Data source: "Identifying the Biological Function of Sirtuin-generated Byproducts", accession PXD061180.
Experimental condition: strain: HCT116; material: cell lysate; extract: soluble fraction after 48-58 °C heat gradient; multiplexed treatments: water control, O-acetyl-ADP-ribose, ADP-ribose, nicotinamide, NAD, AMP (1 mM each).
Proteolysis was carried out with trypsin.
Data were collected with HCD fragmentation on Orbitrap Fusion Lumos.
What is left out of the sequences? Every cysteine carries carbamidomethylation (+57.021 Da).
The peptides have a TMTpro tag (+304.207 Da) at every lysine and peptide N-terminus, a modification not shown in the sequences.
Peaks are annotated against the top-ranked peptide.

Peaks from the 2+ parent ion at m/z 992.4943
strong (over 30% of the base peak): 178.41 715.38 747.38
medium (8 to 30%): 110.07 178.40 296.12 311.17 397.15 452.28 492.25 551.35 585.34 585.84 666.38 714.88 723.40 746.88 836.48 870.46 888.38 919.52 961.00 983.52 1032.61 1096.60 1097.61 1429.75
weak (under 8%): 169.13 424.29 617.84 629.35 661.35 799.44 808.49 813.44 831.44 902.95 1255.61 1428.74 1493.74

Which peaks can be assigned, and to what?
296.12 is y2+, 492.25 is y4+, 888.38 is y8+, 452.28 is b1+, 551.35 is b2+, 666.38 is b3+, 723.40 is b4+, 836.48 is b5+, 983.52 is b6+, 1096.60 is b7+, 746.88 is b11++, 919.52 is b6-CH4SO+, 1032.61 is b7-CH4SO+, 1428.74 is b11-CH4SO+, 424.29 is a1+, 808.49 is a5+, 311.17 is int. PVN, 397.15 is int. HSGD, 110.07 is immonium H, 1097.61 is b7+ isotope

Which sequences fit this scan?
#1 FVDGLM[+15.9949]IHSGDPVNY, 99%

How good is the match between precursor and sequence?
+0.4 ppm, based on a calculated m/z of 992.4939.

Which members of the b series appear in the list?
b1, b2, b3, b4, b5, b6, b7 and b11.

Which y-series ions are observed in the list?
y2, y4 and y8.